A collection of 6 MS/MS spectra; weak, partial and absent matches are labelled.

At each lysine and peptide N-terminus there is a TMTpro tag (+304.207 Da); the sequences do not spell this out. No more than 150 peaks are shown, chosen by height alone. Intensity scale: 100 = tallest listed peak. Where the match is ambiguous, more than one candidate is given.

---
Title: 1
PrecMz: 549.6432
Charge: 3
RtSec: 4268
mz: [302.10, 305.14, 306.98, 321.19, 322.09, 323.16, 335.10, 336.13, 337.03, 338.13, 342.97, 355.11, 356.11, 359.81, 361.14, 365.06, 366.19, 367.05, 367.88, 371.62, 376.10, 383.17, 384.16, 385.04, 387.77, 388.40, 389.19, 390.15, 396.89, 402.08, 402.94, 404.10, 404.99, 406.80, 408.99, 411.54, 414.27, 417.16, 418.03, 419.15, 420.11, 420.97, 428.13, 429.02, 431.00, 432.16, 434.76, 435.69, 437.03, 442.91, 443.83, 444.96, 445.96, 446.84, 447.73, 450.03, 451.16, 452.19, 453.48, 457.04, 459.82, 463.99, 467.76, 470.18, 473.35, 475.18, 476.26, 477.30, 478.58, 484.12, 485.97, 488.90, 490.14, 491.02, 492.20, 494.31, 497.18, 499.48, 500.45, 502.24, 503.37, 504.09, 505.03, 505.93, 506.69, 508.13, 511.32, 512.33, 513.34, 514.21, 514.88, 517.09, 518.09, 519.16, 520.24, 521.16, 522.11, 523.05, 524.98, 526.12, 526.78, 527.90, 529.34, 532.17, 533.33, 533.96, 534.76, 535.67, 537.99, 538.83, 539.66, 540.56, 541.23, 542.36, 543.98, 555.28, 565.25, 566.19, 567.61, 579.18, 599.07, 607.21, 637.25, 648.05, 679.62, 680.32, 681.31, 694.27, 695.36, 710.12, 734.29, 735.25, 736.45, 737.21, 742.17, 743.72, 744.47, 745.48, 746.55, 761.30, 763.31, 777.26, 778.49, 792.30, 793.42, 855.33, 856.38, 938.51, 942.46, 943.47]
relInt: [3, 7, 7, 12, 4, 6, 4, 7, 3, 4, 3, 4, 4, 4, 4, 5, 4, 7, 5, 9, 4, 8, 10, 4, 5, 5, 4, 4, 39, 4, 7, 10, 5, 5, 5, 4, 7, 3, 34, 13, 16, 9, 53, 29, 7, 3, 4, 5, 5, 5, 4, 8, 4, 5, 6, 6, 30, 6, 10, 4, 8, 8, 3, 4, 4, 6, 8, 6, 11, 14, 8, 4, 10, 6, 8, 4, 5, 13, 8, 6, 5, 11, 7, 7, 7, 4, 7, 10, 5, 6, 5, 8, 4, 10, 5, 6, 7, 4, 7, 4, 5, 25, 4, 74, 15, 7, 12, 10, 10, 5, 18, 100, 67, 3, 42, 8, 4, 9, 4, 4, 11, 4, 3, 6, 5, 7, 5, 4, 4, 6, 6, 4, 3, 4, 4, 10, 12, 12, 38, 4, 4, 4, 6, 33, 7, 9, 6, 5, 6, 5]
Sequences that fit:
  LHWNPEDK | 30%
Assignments: 451.16: y1, 566.19: y2, 792.30: y4, 396.89: y4++, 418.03: b1, 555.28: b2, 855.33: b4, 428.13: b4++, 541.23: b6++, 599.07: b7++, 532.17: b6-H2O++, 419.15: b1 isotope, 452.19: y1 isotope, 793.42: y4 isotope, 856.38: b4 isotope

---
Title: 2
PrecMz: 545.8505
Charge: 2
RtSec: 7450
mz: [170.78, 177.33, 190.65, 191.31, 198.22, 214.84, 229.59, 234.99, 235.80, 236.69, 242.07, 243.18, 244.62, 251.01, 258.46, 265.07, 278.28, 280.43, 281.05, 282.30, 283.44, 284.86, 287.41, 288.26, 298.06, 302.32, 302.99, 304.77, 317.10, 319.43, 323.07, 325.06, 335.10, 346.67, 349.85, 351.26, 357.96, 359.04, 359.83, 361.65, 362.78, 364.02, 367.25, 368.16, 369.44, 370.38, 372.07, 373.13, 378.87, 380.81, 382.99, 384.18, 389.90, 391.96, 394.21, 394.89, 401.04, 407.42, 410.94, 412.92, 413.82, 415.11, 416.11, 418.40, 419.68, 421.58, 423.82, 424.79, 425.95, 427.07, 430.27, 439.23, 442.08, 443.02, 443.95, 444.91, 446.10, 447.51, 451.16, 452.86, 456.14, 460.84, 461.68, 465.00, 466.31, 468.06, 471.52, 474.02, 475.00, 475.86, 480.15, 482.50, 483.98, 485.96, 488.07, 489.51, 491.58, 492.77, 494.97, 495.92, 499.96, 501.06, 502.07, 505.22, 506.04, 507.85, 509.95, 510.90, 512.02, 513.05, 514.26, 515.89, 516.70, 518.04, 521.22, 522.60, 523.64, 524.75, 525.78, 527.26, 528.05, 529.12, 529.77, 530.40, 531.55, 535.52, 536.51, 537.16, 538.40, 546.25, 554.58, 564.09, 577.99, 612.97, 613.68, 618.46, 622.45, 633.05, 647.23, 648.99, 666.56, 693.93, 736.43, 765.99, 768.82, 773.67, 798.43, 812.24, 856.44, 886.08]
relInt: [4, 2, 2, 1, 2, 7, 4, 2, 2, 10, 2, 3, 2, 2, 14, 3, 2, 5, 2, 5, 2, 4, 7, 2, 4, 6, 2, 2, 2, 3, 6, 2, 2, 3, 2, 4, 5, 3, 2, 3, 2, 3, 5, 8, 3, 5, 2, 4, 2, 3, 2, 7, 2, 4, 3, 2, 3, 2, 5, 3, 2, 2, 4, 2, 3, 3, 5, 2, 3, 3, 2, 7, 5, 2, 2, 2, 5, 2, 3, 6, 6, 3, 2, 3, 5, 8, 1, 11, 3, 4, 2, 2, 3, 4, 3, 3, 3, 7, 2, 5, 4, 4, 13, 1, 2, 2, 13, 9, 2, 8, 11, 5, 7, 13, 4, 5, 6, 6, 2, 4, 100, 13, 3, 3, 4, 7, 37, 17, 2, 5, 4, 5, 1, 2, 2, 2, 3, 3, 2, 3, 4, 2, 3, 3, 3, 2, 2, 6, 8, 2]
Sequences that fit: not identified

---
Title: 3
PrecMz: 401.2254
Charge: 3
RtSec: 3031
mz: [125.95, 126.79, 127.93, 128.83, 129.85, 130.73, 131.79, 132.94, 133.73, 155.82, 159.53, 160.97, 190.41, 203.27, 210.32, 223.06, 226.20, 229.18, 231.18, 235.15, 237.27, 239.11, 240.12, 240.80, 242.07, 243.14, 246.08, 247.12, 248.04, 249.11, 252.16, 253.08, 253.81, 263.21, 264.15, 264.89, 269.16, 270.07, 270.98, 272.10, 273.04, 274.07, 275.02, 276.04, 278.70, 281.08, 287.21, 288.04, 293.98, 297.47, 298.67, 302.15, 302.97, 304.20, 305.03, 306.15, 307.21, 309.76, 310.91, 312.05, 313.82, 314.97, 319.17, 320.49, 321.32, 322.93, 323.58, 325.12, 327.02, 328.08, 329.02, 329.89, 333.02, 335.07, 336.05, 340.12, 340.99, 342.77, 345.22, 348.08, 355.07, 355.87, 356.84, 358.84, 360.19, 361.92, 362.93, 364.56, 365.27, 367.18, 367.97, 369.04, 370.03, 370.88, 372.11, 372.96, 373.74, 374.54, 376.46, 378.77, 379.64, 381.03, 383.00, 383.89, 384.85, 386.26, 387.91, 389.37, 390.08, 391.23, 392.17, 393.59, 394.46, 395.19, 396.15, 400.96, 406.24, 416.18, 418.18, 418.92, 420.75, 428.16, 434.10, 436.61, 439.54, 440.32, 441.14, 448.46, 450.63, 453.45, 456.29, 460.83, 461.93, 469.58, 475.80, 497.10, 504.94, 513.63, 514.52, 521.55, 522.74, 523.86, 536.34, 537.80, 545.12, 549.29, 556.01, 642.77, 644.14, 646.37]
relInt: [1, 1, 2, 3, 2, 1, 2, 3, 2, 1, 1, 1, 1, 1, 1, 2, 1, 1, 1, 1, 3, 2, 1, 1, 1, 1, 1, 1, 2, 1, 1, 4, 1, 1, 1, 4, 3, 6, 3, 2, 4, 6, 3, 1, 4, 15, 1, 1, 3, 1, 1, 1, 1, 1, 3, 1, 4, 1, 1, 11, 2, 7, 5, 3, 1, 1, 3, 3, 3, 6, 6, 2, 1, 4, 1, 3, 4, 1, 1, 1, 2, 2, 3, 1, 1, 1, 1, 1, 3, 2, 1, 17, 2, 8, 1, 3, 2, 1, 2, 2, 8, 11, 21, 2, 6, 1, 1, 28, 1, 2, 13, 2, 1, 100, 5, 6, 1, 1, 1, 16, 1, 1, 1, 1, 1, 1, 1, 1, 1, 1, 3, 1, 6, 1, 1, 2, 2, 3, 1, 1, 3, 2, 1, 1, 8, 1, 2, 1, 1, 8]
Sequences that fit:
  NHTELQR | 25%
Assignments: 545.12: y4, 392.17: y6++, 418.92: b1, 383.00: y6-H2O++, 395.19: precursor-H2O+++

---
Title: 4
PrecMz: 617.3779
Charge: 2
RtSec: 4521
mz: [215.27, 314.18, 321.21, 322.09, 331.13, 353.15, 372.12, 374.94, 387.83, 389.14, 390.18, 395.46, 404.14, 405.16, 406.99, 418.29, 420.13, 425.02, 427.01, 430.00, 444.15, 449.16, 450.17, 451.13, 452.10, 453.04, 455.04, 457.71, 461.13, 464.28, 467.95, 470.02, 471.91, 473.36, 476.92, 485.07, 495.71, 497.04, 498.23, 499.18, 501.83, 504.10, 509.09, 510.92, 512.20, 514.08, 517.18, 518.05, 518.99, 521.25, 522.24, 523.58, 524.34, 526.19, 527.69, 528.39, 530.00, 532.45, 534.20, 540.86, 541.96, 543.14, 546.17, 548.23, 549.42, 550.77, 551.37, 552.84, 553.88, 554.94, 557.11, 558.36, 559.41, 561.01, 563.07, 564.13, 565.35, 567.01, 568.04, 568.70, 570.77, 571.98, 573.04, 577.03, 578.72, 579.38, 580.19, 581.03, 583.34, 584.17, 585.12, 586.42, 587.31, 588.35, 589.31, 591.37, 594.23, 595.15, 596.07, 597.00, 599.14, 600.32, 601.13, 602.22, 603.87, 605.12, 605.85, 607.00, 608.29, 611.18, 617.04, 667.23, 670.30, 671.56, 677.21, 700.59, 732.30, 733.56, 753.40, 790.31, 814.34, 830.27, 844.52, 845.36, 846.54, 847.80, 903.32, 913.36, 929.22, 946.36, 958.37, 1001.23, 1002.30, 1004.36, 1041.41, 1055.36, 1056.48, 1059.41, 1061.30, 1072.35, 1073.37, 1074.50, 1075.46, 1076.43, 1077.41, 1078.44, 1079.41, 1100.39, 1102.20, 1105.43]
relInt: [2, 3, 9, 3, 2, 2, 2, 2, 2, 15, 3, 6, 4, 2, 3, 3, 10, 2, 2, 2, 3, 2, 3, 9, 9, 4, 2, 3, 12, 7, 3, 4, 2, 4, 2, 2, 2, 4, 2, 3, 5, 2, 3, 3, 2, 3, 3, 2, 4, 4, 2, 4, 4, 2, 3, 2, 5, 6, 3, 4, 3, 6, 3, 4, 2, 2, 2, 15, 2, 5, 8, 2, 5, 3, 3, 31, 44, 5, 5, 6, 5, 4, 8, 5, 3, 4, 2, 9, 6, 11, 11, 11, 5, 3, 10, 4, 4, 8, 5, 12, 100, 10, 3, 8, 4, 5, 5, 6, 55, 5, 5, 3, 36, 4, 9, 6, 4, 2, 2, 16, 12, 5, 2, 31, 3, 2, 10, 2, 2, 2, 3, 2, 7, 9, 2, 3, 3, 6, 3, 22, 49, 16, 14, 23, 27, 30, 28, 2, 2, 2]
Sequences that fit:
  GSDIIIVGR | 55%
Assignments: 331.13: y3, 444.15: y4, 670.30: y6, 449.16: b2, 564.13: b3, 677.21: b4, 790.31: b5, 903.32: b6, 546.17: b3-H2O, 608.29: precursor-H2O++

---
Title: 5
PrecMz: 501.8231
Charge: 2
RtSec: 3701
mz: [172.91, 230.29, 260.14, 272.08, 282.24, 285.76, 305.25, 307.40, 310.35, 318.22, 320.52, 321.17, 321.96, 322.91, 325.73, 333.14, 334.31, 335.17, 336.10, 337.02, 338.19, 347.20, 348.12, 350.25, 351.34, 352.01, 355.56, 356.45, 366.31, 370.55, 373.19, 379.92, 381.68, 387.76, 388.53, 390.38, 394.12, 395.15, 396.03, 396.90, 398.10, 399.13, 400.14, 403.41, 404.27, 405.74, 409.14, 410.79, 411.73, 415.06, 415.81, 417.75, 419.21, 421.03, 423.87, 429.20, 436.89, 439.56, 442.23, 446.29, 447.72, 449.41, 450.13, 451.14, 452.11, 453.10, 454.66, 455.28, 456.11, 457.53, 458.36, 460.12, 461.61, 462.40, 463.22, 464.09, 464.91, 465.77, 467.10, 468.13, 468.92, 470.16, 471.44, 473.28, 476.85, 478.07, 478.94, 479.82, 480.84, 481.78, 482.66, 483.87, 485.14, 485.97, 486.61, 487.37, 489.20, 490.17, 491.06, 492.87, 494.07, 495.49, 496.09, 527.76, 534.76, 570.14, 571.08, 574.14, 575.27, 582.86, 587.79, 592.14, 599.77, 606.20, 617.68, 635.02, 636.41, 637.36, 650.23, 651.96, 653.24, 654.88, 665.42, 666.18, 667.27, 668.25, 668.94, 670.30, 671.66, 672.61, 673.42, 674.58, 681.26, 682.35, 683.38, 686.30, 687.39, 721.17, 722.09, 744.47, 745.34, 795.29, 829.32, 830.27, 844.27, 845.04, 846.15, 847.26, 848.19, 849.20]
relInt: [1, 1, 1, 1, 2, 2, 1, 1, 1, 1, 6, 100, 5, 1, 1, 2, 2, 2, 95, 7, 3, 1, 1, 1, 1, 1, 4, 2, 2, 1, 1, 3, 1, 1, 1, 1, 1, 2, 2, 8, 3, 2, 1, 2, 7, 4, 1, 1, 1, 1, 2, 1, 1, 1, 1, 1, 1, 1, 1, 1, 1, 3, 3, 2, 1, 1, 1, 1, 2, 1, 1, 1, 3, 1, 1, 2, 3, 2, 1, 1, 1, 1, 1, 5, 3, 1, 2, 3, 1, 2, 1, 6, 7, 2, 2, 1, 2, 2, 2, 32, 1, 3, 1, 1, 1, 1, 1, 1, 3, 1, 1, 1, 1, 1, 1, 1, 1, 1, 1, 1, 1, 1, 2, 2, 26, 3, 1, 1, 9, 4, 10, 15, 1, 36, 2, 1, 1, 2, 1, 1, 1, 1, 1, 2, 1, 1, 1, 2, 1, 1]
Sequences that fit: none found

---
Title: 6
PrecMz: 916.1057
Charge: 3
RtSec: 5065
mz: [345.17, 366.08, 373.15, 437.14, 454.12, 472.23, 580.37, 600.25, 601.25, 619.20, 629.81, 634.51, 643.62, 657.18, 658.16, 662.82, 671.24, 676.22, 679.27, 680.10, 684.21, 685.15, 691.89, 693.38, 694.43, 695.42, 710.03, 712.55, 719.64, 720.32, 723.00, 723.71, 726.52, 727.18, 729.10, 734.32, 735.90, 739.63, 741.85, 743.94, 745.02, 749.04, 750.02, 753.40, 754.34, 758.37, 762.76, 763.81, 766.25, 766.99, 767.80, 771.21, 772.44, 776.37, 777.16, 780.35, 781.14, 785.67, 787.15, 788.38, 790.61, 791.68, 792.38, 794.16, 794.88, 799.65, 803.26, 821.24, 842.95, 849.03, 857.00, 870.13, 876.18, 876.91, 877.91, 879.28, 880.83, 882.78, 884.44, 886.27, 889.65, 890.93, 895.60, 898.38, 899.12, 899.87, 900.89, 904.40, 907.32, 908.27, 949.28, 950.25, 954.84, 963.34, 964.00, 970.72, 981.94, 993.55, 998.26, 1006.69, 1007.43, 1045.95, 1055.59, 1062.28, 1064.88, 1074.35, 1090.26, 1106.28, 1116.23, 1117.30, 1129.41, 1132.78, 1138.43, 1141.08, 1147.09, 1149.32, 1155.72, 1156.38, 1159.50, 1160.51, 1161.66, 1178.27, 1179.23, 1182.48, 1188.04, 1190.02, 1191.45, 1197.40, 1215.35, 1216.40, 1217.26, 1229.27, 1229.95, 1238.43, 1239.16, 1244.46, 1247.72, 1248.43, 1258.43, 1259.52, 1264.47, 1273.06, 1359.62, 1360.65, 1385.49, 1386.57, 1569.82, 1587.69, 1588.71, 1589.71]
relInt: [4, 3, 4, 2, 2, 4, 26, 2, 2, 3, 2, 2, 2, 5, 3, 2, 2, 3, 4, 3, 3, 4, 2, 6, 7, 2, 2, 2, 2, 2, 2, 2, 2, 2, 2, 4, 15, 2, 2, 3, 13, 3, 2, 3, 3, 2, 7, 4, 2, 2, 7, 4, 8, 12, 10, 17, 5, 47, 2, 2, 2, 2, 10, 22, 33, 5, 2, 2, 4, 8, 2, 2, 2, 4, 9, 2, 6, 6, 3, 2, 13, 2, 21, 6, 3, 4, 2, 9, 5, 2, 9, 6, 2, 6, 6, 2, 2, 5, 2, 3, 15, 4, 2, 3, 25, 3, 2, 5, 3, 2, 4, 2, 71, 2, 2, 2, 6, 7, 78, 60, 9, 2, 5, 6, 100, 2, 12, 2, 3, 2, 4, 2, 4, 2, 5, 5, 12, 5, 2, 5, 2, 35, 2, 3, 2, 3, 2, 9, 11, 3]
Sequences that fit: no reliable match

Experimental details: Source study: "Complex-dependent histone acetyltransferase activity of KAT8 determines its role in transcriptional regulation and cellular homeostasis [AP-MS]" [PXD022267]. Source organism: Homo sapiens. Conditions of this sample: strain: THP-1; material: cells, anti-FLAG immunoprecipitate; treatment: anti-FLAG pull-down; mixed bait: parental, FLAG-KANSL2, FLAG-KANSL3, FLAG-KAT8. The digestion used trypsin. Which instrument and fragmentation? Orbitrap Fusion Lumos and CID. Fragment m/z values are accurate only to about 0.5.